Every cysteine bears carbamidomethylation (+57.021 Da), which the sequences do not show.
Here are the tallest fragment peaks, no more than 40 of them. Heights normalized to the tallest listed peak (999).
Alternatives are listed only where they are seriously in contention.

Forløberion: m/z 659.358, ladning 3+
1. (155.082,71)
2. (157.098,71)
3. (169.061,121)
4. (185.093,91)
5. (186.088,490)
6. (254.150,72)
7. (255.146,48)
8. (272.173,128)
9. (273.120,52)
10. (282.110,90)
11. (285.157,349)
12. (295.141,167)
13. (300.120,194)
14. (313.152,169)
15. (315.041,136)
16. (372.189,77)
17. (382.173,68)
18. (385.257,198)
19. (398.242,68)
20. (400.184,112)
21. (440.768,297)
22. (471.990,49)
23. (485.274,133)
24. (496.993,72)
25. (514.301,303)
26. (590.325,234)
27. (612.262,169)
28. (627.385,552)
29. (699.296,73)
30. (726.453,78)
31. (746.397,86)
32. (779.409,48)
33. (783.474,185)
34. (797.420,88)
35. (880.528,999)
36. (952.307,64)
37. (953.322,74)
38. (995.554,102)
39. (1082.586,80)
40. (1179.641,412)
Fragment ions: y2 +PR = 272.173, y3 +L = 385.257, y4 +E = 514.301, y5 +L = 627.385, y6 +V = 726.453, y7 +G = 783.474, y8 +P = 880.528, y8^2+ = 440.768, y9 +D = 995.554, y10 +S = 1082.586, y11 +P = 1179.641, y11^2+ = 590.325, y14^2+ +PSQ = 746.397, b2 +GQ = 186.088, b3 +V = 285.157, b4 +L = 398.242, b5 +S = 485.274, b8 +PSQ = 797.420, y2-17 = 255.146, b2-17 = 169.061, b8-18 = 779.409, int(PG) = 155.082, int(GV) = 157.098, int(SP) = 185.093, int(PGV) = 254.150, int(PSD-18) = 282.110, int(PSQ-18) = 295.141, int(PSD) = 300.120, int(PSQ) = 313.152, int(SPSQ) = 400.184, int(PSQPSD) = 612.262
Best hit: GQVLSPSQPSDPGVLELPR (0.99)
Mods: none; Formula: C86H142N24O29; Matched intensity: 90%; Cleavages seen: 14 of 18; Protein match: Sialic acid-binding Ig-like lectin 10 (SIGLEC10, Q96LC7); Location: 396-414; Species: Homo sapiens; Observed mass: 1975.052 Da

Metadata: Sample: Homo sapiens. The peptides result from digestion with trypsin. For these spectra the fragmentation method was HCD.